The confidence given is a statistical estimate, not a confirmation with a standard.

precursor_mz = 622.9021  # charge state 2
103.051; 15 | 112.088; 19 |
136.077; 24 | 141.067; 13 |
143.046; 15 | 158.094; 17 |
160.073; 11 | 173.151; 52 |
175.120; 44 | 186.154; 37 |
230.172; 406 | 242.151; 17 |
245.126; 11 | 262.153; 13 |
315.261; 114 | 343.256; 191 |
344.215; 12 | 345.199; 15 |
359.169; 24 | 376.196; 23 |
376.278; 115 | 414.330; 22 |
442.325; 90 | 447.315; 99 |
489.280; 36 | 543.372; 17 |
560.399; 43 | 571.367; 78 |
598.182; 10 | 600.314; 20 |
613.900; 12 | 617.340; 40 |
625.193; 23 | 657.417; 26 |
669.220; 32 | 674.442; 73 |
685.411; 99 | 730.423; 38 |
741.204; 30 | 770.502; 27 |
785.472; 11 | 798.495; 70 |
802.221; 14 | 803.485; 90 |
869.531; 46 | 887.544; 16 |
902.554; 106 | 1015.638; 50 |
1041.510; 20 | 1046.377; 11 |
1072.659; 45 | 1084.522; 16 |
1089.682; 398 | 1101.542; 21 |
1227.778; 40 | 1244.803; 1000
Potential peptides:
- [TMT6plex]-LVENLAK[TMT6plex] [firm]
PTMs: a TMT 6/10/11-plex tag on the N-terminus and a TMT 6/10/11-plex tag on K7; Formula: C51[13C]8H103N11[15N]2O15; Protein: Phasin (phaP1, Q0KBV4); Protein positions: 115-121; Precursor neutral mass: 1243.790 Da; Specificity: one end was not made by the enzyme; Stretches of unproven order: none
Peaks accounted for:
103.051; 15 unassigned | 112.088; 19 unassigned |
136.077; 24 unassigned | 141.067; 13 unassigned |
143.046; 15 unassigned | 158.094; 17 unassigned |
160.073; 11 unassigned | 173.151; 52 unassigned |
175.120; 44 unassigned | 186.154; 37 unassigned |
230.172; 406 intact tag | 242.151; 17 unassigned |
245.126; 11 unassigned | 262.153; 13 unassigned |
315.261; 114 a1 | 343.256; 191 b1 |
344.215; 12 unassigned | 345.199; 15 unassigned |
359.169; 24 unassigned | 376.196; 23 unassigned |
376.278; 115 y1 | 414.330; 22 a2 |
442.325; 90 b2 | 447.315; 99 y2 |
489.280; 36 unassigned | 543.372; 17 a3 |
560.399; 43 y3 | 571.367; 78 b3 |
598.182; 10 unassigned | 600.314; 20 unassigned |
613.900; 12 parent-18(2+) | 617.340; 40 unassigned |
625.193; 23 unassigned | 657.417; 26 y4-17 |
669.220; 32 unassigned | 674.442; 73 y4 |
685.411; 99 b4 | 730.423; 38 unassigned |
741.204; 30 unassigned | 770.502; 27 a5 |
785.472; 11 y5-18 | 798.495; 70 b5 |
802.221; 14 unassigned | 803.485; 90 y5 |
869.531; 46 b6 | 887.544; 16 unassigned |
902.554; 106 y6 | 1015.638; 50 unassigned |
1041.510; 20 unassigned | 1046.377; 11 unassigned |
1072.659; 45 unassigned | 1084.522; 16 unassigned |
1089.682; 398 unassigned | 1101.542; 21 unassigned |
1227.778; 40 unassigned | 1244.803; 1000 parent

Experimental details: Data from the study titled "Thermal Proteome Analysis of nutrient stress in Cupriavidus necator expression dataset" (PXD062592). Sample species: Cupriavidus necator H16. Experimental condition: strain: H16; material: cells. Protease for the digest: trypsin. Data acquired on Q Exactive. Charge deconvolution was applied to those fragments whose charge was readable.